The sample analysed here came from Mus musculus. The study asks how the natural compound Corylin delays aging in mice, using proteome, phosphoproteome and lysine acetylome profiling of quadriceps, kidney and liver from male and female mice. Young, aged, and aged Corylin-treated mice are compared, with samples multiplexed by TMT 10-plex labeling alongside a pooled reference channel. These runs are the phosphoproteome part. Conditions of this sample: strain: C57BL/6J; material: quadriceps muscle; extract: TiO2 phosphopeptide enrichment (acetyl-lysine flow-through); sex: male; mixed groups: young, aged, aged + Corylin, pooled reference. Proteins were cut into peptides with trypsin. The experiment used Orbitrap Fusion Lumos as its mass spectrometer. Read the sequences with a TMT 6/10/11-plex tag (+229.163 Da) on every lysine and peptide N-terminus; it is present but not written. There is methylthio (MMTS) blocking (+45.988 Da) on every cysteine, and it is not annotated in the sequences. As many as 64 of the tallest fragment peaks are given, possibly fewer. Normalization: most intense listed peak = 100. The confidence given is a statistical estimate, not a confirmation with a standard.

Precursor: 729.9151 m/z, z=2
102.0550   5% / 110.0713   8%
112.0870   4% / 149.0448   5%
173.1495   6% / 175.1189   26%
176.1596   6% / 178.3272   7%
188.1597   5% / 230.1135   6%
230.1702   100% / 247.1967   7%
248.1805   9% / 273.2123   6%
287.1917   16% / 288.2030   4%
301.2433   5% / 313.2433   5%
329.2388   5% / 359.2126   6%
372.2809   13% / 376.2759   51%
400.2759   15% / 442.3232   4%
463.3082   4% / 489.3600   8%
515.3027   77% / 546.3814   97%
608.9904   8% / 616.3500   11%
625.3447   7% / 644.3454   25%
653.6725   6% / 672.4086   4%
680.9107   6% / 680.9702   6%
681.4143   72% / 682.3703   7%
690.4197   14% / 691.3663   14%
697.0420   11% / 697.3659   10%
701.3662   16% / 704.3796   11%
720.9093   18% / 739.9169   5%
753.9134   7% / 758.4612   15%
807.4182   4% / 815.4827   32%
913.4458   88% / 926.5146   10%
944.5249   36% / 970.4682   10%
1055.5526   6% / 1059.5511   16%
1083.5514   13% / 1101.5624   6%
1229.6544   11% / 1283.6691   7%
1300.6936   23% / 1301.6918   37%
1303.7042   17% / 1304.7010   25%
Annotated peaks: y1 (376.2759) | y2 (489.3600) | y3 (546.3814) | y5 (758.4612) | y6 (815.4827) | y7 (944.5249) | y8 (1059.5511) | b1 (287.1917) | b2 (400.2759) | b3 (515.3027) | b4 (644.3454) | b5 (701.3662) | b7 (913.4458) | b8 (970.4682) | b9 (1083.5514) | y7-H2O (926.5146) | a2 (372.2809) | a4 (616.3500) | a9 (1055.5526) | precursor-H2O(2+) (720.9093) | immonium E (102.0550) | intact tag (230.1702)
Candidate sequences:
1. GIDEGPDGLK	0.99
Modifications: only the fixed ones
Elemental formula: C58[13C]8H109N13[15N]2O21
Theoretical neutral mass: 1457.8132 Da
Bond coverage: 8 of 9
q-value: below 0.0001
Protein's organism: Mus musculus
Measured neutral mass: 1457.816 Da
Residues the ladder does not order: P6-D7